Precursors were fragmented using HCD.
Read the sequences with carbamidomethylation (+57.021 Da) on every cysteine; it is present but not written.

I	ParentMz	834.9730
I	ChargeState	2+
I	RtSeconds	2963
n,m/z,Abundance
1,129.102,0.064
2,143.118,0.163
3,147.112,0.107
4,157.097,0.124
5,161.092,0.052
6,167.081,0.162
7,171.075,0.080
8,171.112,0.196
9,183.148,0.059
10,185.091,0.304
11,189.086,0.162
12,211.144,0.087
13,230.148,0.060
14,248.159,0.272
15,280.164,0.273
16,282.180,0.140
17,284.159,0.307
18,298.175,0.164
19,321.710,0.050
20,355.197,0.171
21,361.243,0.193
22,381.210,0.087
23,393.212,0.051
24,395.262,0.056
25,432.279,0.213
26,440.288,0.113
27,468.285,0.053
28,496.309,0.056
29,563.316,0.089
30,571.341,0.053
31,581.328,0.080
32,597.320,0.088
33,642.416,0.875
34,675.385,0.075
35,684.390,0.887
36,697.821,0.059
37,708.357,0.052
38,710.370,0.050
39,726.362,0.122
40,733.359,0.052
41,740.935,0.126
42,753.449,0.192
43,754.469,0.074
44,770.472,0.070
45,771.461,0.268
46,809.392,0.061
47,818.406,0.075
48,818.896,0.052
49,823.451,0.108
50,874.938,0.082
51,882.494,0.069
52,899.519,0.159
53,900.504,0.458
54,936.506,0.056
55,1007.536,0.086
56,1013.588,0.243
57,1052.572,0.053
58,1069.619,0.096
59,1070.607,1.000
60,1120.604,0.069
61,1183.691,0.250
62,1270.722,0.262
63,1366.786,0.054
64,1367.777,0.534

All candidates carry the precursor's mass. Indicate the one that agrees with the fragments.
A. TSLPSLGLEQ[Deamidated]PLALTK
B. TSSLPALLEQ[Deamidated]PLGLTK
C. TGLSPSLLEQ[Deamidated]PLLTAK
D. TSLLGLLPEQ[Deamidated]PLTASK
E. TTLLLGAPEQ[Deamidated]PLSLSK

Choose A, TSLPSLGLEQ[Deamidated]PLALTK.

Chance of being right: 99%
Fragment assignments: y1 at 147.112; y2 at 248.159; y3 at 361.243; y4 at 432.279; y6 at 642.416; y7 at 771.461; y8 at 900.504; y9 at 1013.588; y10 at 1070.607; y11 at 1183.691; y12 at 1270.722; y13 at 1367.777; y13++ at 684.390; y14++ at 740.935; b2 at 189.086; y1-H2O at 129.102; y2-H2O at 230.148; y7-H2O at 753.449; y8-H2O at 882.494; y13-H2O++ at 675.385; b2-H2O at 171.075; b3-H2O at 284.159; b4-H2O at 381.210; b6-H2O at 581.328; a2 at 161.092; LG-CO internal at 143.118; PS-CO internal at 157.097; PS-H2O internal at 167.081; LG internal at 171.112; LP-CO internal at 183.148; PS internal at 185.091; LP internal at 211.144; SLP-H2O internal at 280.164; PLA internal at 282.180; SLP internal at 298.175; PSLG internal at 355.197; PLAL internal at 395.262; PLALT internal at 496.309; PSLGLE internal at 597.320